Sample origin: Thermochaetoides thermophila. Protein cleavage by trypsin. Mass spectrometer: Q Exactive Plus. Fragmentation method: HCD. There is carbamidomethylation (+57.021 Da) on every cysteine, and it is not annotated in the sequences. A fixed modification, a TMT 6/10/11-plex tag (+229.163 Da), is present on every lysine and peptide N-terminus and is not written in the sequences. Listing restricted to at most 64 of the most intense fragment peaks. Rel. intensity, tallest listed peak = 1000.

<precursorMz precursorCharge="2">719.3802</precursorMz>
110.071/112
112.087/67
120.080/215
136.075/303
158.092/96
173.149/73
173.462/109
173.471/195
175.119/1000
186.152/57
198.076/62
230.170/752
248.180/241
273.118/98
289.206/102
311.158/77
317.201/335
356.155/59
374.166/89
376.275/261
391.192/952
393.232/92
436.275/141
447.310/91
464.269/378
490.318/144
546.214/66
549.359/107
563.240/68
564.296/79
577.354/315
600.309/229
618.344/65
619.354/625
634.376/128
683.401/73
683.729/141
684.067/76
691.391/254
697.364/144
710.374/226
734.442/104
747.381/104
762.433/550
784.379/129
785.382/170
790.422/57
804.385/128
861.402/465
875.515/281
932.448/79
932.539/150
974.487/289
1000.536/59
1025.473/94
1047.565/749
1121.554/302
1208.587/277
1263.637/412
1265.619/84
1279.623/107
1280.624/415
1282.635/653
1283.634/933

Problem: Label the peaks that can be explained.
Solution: y1 +R = 175.119, y3 +TD = 391.192, y5 +GD = 563.240, y8 +GAL = 804.385, y9 +G = 861.402, y10 +L = 974.487, y11 +F = 1121.554, b1 +S = 317.201, b2 +F = 464.269, b3 +L = 577.354, b4 +G = 634.376, b5 +G = 691.391, b6 +A = 762.433, b7 +L = 875.515, b8 +G = 932.539, b9 +D = 1047.565, b11 +TD = 1263.637, y1-NH3 = 158.092, y2-NH3 = 273.118, y3-NH3 = 374.166, y5-NH3 = 546.214, a1 = 289.206, a2 = 436.275, a3 = 549.359, a6 = 734.442, prec-H2O^2 = 710.374, immonium R-NH3 = 112.087, immonium F = 120.080, whole tag = 230.170

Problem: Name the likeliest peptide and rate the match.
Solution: SFLGGALGDTDR
ID confidence: 0.99

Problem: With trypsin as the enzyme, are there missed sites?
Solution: The peptide contains none.

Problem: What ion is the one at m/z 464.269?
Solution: Peak at m/z 464.269, assigned b2: the first 2 residues (SF), charge 1+.

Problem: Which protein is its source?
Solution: ATP-dependent RNA helicase (CTHT_0033080, G0S5I5, Chaetomium thermophilum), residues 524 to 535.

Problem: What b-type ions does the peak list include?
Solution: b1, b2, b3, b4, b5, b6, b7, b8, b9 and b11.